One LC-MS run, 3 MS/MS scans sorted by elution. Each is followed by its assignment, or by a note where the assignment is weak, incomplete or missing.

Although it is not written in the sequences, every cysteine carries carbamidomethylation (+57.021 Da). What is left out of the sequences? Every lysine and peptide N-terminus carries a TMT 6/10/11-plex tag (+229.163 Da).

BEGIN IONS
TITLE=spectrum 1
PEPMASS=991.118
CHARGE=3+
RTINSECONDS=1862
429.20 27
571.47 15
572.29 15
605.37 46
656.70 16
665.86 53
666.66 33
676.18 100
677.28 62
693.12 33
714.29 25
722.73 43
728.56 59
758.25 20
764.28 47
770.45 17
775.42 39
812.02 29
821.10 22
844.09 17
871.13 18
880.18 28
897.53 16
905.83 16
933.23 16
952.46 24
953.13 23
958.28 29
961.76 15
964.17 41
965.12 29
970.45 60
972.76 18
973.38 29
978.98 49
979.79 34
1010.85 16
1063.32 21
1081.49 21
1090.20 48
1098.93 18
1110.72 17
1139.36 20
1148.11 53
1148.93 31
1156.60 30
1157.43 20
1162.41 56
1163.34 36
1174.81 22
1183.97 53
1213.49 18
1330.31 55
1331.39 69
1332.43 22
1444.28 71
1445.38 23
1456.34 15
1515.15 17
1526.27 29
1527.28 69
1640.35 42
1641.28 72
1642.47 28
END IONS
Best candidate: AAGAAGGGGGEGGGGGGGAANPAGGDSAVAGDEER at M+1
Est. probability: 85%
Lower-ranked matches: something unlisted (prob. 15%)
Bond coverage: 15 of 34 | Source protein: Potassium voltage-gated channel subfamily KQT member 3 (Kcnq3, Q8K3F6) | Location: 8-42 | Taxon: Mus musculus | Order not fixed by the main ion series: A1-G3, G6-G14, P22-A23, G31-R35
Ion assignments:
mz,ion
429.20,b3
571.47,b5
605.37,y5
665.86,y14++
676.18,y6
693.12,b18++
714.29,a8
722.73,y15++
728.56,b19++
758.25,y7-NH3 or y16++
764.28,b20++
775.42,y7
812.02,b21-H2O++
821.10,b21++
933.23,y9
953.13,b25-H2O++
961.76,b25++
1063.32,b27++
1081.49,b13-H2O
1098.93,b28++
1148.11,b29++
1156.60,b14
1157.43,b14 isotope
1162.41,y12
1163.34,y12 isotope
1183.97,b30++
1213.49,b15
1330.31,y14
1444.28,y15
1445.38,y15 isotope

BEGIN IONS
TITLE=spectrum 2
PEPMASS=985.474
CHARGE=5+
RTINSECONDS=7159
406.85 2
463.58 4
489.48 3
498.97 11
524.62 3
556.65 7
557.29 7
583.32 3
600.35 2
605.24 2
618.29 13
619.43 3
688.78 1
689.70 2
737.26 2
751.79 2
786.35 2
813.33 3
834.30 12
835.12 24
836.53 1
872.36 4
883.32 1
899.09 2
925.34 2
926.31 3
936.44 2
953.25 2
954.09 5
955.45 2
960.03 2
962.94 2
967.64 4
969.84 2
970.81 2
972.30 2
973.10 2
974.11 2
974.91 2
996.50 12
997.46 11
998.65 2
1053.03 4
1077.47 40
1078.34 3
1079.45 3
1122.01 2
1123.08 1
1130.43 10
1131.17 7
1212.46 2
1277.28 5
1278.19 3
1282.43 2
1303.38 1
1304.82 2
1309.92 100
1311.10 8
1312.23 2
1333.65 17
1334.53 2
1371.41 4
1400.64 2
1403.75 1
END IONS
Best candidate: TASEPPLAPPVSEEEDEEEEEEEDDNEPPPVIAPRPEHTK at M+1
Est. probability: 90%
Bond coverage: 4 of 39 | Source protein: Serine/threonine-protein kinase PAK 3 (Pak3, Q61036) | Location: 175-214 | Taxon: Mus musculus | Order not fixed by the main ion series: T1-E4, P5-L7, P9-E27, P28-K40
Ion assignments:
mz,ion
498.97,y6++ or b8++
600.35,b4-H2O
618.29,b4
619.43,b4 isotope
834.30,y13++
925.34,b7
996.50,y6 or b8
1309.92,y32+++
1333.65,y33+++

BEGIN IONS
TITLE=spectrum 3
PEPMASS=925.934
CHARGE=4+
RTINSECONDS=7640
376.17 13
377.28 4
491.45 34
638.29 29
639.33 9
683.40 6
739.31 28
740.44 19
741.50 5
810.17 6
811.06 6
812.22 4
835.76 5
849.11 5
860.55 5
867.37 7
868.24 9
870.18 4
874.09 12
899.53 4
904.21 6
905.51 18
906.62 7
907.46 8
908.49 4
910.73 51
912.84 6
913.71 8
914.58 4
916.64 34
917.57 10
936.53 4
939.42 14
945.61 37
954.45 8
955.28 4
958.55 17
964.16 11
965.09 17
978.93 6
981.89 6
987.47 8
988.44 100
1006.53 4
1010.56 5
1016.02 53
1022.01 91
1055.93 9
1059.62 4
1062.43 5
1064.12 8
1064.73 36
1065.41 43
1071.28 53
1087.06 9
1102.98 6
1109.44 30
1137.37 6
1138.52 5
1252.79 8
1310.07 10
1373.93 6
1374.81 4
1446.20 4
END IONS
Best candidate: M(ox)TVAHMWFDN(deam)QIHEADTTEDQSGATFDK
Est. probability: 45%
Lower-ranked matches: MTVAHM(ox)WFDN(deam)QIHEADTTEDQSGATFDK (prob. 20%); M(ox)TVAHMWFDNQIHEADTTEDQSGATFDK at M+1 (prob. 15%); something unlisted (prob. 20%)
Ion assignments for the first candidate:
mz,ion
376.17,y1
638.29,y3
639.33,y3 isotope
739.31,y4
867.37,y6
916.64,b21+++
936.53,y7-H2O
945.61,b22+++
954.45,y7
955.28,y7 isotope
981.89,y16-H2O++
988.44,b24+++
1022.01,b25+++
1087.06,b16++
1137.37,b17++
1252.79,b19++
1310.07,b20++
1446.20,b23++

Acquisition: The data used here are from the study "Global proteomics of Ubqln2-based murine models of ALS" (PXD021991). The study covers Homo sapiens and Mus musculus. Urea lysis, reduction/alkylation, methanol-chloroform precipitation, LysC/trypsin digestion, TMT10-plex labelling, basic-pH reversed-phase fractionation (12 fractions), nanoLC C18 with SPS-MS3 on an Orbitrap Fusion. Recorded for this sample: material: hippocampus; tmt channels: Ubqln2 knockout and wild type littermates mixed; method: TMT10-plex SPS-MS3, Orbitrap Fusion; fraction: 4. The protease used was trypsin. The fragmentation method was CID. Fragment masses are of low resolution, good to about 0.5 m/z.